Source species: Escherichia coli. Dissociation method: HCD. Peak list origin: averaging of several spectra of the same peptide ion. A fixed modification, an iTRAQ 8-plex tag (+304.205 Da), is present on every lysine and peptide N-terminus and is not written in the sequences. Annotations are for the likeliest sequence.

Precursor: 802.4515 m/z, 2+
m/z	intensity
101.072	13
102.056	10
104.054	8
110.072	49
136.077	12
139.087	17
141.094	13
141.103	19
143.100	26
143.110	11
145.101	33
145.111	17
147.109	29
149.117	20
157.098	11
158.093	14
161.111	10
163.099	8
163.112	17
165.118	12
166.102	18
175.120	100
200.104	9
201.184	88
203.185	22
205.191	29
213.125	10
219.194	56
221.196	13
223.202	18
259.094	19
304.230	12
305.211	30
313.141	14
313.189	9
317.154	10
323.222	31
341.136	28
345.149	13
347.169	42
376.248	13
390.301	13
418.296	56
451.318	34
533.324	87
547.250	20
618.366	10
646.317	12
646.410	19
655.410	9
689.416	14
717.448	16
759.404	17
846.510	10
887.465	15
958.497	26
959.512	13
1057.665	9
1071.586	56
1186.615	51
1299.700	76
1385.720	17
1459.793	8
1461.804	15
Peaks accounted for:
- 175.120: y1 +R
- 347.169: y3 +GD
- 547.250: y5 +AE
- 646.317: y6 +V
- 759.404: y7 +L
- 887.465: y8 +Q
- 958.497: y9 +A
- 1071.586: y10 +L
- 1186.615: y11 +D
- 418.296: b1 +L
- 533.324: b2 +D
- 646.410: b3 +L
- 717.448: b4 +A
- 1057.665: b7 +QLV
- 158.093: y1-17
- 390.301: a1
- 313.189: int LAQ
- 101.072: immonium Q
- 102.056: immonium E
- 305.211: intact tag
- 959.512: y9 13C
ID: LDLAQLVAEGDR 0.99
Modifications: only the fixed ones | Molecular formula: C62[13C]7H118N19[15N]O23 | Theoretical neutral mass: 1602.8884 Da | Protein: Carbamoyl dehydratase HypE (hypE, P24193) | Position in protein: 41-52 | Species: Escherichia coli | Residues the ladder does not order: A8-E9, G10-D11